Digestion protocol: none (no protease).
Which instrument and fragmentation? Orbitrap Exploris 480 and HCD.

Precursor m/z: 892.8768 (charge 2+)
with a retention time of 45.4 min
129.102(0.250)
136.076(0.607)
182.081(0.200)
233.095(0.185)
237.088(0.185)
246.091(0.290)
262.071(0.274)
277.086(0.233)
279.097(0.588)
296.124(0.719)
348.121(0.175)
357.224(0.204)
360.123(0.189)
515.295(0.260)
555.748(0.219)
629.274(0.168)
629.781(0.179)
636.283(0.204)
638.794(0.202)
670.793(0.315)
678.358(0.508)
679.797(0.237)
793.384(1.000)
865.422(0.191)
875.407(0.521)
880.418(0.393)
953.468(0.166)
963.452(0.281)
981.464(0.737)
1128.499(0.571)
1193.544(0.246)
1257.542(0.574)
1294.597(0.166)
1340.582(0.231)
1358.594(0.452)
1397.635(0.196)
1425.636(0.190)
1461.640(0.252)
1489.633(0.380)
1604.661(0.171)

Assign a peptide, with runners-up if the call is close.
SLRSAYDSTM(+15.99)ETMNY
Estimated probability: 0.99
Other candidates: none close

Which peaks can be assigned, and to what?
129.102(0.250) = ?
136.076(0.607) = Imm-Y
182.081(0.200) = y(1)
233.095(0.185) = TM internal
237.088(0.185) = ?
246.091(0.290) = MN internal
262.071(0.274) = ?
277.086(0.233) = M(+15.99)E internal
279.097(0.588) = y(2)-NH3
296.124(0.719) = y(2)
348.121(0.175) = ?
357.224(0.204) = b(3)
360.123(0.189) = ?
515.295(0.260) = b(5)
555.748(0.219) = b(10)-H2O²⁺
629.274(0.168) = b(11)²⁺
629.781(0.179) = b(11)²⁺ isotope
636.283(0.204) = ?
638.794(0.202) = ?
670.793(0.315) = b(12)-H2O²⁺
678.358(0.508) = b(6)
679.797(0.237) = b(12)²⁺
793.384(1.000) = b(7)
865.422(0.191) = ?
875.407(0.521) = ?
880.418(0.393) = b(8)
953.468(0.166) = a(9)
963.452(0.281) = b(9)-H2O
981.464(0.737) = b(9)
1128.499(0.571) = b(10)
1193.544(0.246) = b(11)-CH4SO
1257.542(0.574) = b(11)
1294.597(0.166) = b(12)-CH4SO
1340.582(0.231) = b(12)-H2O
1358.594(0.452) = b(12)
1397.635(0.196) = ?
1425.636(0.190) = b(13)-CH4SO
1461.640(0.252) = a(13)
1489.633(0.380) = b(13)
1604.661(0.171) = ?

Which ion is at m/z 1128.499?
The annotation at m/z 1128.499 is b(10), which stands for the first 10 residues (SLRSAYDSTM), charge 1+.